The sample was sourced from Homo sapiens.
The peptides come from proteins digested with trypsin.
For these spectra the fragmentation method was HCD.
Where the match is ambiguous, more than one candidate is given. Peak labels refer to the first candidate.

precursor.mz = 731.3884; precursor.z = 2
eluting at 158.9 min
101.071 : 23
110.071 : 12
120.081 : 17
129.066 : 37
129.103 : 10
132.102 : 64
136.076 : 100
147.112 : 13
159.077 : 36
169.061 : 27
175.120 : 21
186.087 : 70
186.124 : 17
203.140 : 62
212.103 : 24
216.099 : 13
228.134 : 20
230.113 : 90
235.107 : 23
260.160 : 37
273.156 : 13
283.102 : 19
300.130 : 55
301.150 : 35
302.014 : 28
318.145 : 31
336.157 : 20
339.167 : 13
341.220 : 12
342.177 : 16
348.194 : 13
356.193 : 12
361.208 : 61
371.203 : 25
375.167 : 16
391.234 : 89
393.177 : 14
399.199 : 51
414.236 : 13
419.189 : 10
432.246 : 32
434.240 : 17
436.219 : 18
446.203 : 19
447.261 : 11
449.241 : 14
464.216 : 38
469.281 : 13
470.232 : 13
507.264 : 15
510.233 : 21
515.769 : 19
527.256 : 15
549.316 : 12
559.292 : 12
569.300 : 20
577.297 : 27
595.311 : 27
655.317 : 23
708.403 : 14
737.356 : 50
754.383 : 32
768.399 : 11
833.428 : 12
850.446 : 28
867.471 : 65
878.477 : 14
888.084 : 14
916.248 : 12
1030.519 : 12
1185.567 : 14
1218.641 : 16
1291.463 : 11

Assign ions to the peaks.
{"immonium Q": 101.071, "int GA": 129.066, "y1": 132.102, "immonium Y": 136.076, "int TG": 159.077, "b2-NH3": 169.061, "b2": 186.087, "y2": 203.140, "int ATG-H2O": 212.103, "int VQ": 228.134, "int ATG": 230.113, "int YA": 235.107, "y3": 260.160, "b3-NH3": 283.102, "b3": 300.130, "int ATGA": 301.150, "int YAT-H2O": 318.145, "int YAT": 336.157, "int QVI": 341.220, "int QNV": 342.177, "int IYA": 348.194, "int VQQ": 356.193, "y4": 361.208, "a4": 371.203, "int YATG": 393.177, "b4": 399.199, "y5-H2O": 414.236, "y5": 432.246, "int VIYA": 447.261, "int IYAT": 449.241, "int QQVI": 469.281, "b5-NH3": 510.233, "b5": 527.256, "y6-H2O": 577.297, "y6": 595.311, "b6": 655.317, "b7-NH3": 737.356, "b7": 754.383, "b8-NH3": 850.446, "b8": 867.471}

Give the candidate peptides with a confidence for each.
GQNVQQVIYATGAL
Confidence: 99%

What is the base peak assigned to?
m/z 136.076, ion immonium Y, the immonium ion of tyrosine.